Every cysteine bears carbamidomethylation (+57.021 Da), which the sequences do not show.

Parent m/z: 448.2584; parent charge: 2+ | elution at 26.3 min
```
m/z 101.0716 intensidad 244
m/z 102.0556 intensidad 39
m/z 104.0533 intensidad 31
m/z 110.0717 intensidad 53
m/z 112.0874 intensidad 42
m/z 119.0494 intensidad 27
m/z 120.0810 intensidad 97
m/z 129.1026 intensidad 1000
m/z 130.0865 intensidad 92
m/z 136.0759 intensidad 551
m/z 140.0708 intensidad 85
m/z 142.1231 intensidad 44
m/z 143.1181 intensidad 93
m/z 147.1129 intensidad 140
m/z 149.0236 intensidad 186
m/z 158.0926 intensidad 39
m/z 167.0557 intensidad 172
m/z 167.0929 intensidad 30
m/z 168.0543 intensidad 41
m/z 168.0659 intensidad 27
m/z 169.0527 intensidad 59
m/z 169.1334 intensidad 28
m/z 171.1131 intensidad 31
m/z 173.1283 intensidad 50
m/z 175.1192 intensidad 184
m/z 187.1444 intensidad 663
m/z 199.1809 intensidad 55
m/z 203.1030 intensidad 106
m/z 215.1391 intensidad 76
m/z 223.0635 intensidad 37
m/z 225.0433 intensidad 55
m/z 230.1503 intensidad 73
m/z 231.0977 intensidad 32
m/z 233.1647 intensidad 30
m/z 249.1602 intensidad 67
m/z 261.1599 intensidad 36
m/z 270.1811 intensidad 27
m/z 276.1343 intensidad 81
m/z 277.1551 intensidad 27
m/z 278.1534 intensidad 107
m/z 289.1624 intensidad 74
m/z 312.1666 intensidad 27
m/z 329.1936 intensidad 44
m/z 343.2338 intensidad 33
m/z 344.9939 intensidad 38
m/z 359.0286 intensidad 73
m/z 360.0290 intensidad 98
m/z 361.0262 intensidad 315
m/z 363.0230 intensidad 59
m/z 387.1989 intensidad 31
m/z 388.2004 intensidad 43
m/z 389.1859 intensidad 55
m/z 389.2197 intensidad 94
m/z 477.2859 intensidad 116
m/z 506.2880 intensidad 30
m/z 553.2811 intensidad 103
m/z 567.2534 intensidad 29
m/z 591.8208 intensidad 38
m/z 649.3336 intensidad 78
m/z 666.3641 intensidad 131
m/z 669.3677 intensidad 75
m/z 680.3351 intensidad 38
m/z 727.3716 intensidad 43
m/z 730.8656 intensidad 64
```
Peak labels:
  147.1129 y1
  278.1534 y2
  553.2811 y4
  666.3641 y5
  230.1503 b2
  343.2338 b3
  129.1026 y1-H2O
  130.0865 y1-NH3
  388.2004 y3-H2O
  389.1859 y3-NH3
  649.3336 y5-NH3
  389.2197 y6-NH3 2+
  101.0716 immonium Q
  104.0533 immonium M
  120.0810 immonium F
What it could be:
* TKIFQMK, highly likely, 90%
Mods: none; Molecular formula: C41H70N10O10S; Calculated mass: 894.4997 Da; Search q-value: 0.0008; Observed mass: 894.502 Da

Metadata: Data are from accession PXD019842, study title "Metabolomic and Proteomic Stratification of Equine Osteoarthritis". Species sampled: Equus caballus. Conditions of this sample: material: synovial fluid; extract: native (no depletion). The proteins had been digested by trypsin. The instrument used was Q Exactive.